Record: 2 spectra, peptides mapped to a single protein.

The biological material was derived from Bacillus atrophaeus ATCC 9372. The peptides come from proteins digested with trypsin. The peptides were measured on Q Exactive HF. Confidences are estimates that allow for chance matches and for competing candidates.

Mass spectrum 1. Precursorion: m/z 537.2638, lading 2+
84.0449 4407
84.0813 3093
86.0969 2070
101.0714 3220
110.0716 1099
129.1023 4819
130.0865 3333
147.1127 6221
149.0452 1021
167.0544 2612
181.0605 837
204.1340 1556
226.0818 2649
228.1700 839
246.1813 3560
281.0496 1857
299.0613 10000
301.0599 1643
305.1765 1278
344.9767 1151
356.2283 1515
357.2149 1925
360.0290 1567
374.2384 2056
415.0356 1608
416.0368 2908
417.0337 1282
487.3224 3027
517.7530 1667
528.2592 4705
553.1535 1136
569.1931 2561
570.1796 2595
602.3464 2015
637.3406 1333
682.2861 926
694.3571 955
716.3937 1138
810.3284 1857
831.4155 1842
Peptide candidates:
  QNDNDIQVK (high, 99%)
Matched peaks: imm(Q-NH3) (84.04), imm(K-NH3) (84.08), imm(L/I) (86.10), a1 (101.07), y1-H2O (129.10), y1-NH3 (130.09), y1 (147.11), b2-NH3 (226.08), y2-H2O (228.17), y2 (246.18), y3-H2O (356.23), y3-NH3 (357.21), y3 (374.24), y4 (487.32), parent-H2O 2+ (528.26), b5-H2O (569.19), b5-NH3 (570.18), y5 (602.35), b6-H2O (682.29), y6 (716.39), b7-H2O (810.33), y7 (831.42)

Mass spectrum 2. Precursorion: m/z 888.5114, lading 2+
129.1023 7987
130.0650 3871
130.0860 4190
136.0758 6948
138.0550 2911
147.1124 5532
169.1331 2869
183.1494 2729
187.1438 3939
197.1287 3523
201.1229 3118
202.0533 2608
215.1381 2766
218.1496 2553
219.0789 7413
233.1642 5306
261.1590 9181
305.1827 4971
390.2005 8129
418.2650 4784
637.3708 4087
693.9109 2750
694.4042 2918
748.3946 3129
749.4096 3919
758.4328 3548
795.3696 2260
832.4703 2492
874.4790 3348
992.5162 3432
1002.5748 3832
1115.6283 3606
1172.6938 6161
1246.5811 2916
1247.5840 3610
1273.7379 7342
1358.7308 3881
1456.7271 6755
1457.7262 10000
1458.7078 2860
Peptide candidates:
  LFEITGLKDIIDISAK (high, 99%)
Matched peaks: y1-H2O (129.10), y1-NH3 (130.09), y1 (147.11), internal IT-CO (187.14), internal IT-H2O (197.13), y2-NH3 (201.12), internal IT (215.14), y2 (218.15), a2 (233.16), b2 (261.16), y3 (305.18), b3 (390.20), y4 (418.27), y12 2+ (637.37), y13 2+ (693.91), y14 2+ (758.43), y8 (874.48), y9 (1002.57), y11 (1172.69), y12 (1273.74)

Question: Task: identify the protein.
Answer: Anti-sigma factor antagonist (BATR1942_21095, A0ABM5M601).

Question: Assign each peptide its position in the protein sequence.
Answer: QNDNDIQVK (9-17), LFEITGLKDIIDISAK (88-103).

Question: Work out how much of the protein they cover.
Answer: 23% coverage, from 25 of 109 residues.